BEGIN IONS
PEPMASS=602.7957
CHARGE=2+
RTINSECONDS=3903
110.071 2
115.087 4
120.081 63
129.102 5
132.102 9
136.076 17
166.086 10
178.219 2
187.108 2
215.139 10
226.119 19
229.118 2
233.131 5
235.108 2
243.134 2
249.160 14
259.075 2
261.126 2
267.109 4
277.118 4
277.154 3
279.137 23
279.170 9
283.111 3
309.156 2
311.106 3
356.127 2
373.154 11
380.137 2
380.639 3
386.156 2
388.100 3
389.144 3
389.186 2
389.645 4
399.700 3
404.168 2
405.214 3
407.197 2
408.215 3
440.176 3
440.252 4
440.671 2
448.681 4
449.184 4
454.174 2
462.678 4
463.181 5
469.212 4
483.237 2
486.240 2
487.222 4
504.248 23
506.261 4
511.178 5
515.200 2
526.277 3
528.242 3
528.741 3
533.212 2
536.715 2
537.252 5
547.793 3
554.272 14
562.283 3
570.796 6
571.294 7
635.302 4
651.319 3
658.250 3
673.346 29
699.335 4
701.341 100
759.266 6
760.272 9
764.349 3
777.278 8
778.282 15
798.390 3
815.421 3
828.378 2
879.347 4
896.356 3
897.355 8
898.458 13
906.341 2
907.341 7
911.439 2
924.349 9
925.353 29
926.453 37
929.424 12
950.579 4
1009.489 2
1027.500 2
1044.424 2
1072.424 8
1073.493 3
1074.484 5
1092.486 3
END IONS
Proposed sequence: RYYAFPQM(ox)I
Certainty: 99%
Modifications: oxidation on M8 | Elemental formula: C57H81N13O14S | Theoretical neutral mass: 1203.5747 Da | Intensity explained: 58% | Cleavages seen: 6 of 8 | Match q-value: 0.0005 | Protein: Guanidinoacetate N-methyltransferase (GAMT, Q14353)
Ions assigned: imm F = 120.08 | y1+ = 132.10 | imm Y = 136.08 | y2-CH4SO+ = 215.14 | int(PQ) = 226.12 | int(YA) = 235.11 | y2-H2O+ = 261.13 | y2+ = 279.14 | int(PQM(ox)) = 373.15 | y3-H2O+ = 389.19 | b6++ = 399.70 | y3+ = 407.20 | y4-CH4SO+ = 440.25 | b3+ = 483.24 | y4-H2O+ = 486.24 | y4-NH3+ = 487.22 | y4+ = 504.25 | a4+ = 526.28 | b8-H2O++ = 528.24 | b8-H2O++ 13C = 528.74 | b8++ = 537.25 | b4+ = 554.27 | prec-CH4SO++ = 570.80 | prec-CH4SO++ 13C = 571.29 | y5+ = 651.32 | a5+ = 673.35 | b5+ = 701.34 | b6+ = 798.39 | a7+ = 898.46 | b7+ = 926.45 | b8-CH4SO+ = 1009.49 | b8+ = 1073.49
Probably co-isolated: LYTEKFEEF [z=2] - y1+ = 166.09 | b2+ = 277.15 | y5+ = 699.34 | y6+ = 828.38 | y7+ = 929.42 | y8+ = 1092.49

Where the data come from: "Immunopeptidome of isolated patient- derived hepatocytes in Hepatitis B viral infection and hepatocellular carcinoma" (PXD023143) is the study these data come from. organism=Homo sapiens. Sample details: extract: HLA-I bound peptides (immunoprecipitation). The experiment did not involve protease digestion of the sample. Peptides were fragmented with HCD and the spectra were recorded on Orbitrap Fusion Lumos.